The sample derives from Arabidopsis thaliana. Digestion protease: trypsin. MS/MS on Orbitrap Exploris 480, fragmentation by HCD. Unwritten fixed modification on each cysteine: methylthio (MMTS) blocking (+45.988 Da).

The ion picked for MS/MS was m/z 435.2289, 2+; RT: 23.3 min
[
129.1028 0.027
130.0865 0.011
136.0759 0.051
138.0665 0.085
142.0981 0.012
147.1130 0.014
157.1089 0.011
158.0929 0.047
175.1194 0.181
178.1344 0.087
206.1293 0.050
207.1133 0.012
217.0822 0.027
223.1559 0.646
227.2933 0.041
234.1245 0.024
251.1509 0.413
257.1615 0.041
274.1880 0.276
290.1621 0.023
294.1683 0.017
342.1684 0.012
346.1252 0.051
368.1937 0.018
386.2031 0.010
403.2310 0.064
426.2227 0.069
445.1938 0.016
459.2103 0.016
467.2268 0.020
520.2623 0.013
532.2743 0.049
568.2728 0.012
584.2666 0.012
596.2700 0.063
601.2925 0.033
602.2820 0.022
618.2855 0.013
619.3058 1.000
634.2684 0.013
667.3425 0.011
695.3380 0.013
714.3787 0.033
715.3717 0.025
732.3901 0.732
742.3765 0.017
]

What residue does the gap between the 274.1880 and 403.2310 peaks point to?
gap=129.0430; residue=glutamate (E); residue mass=129.0426

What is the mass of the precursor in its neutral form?
With 1.00728 as the proton mass, (m/z − 1.00728) × 2 = 868.443 Da.

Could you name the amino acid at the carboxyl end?
Arginine, symbol R.

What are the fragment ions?
157.1089  y1-18
158.0929  y1-17
175.1194  y1
217.0822  internal SE
223.1559  a2
251.1509  b2
257.1615  y2-17
274.1880  y2
346.1252  internal SEE
386.2031  y3-17
403.2310  y3
426.2227  prec-18^2
445.1938  internal SEEV
459.2103  internal LSEE
467.2268  b4
532.2743  y4
568.2728  a5
596.2700  b5
601.2925  y5-18
602.2820  y5-17
619.3058  y5
667.3425  a6
695.3380  b6
714.3787  y6-18
732.3901  y6

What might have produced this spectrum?
HLSEEVR
Est. probability: 0.99

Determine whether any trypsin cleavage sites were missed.
None.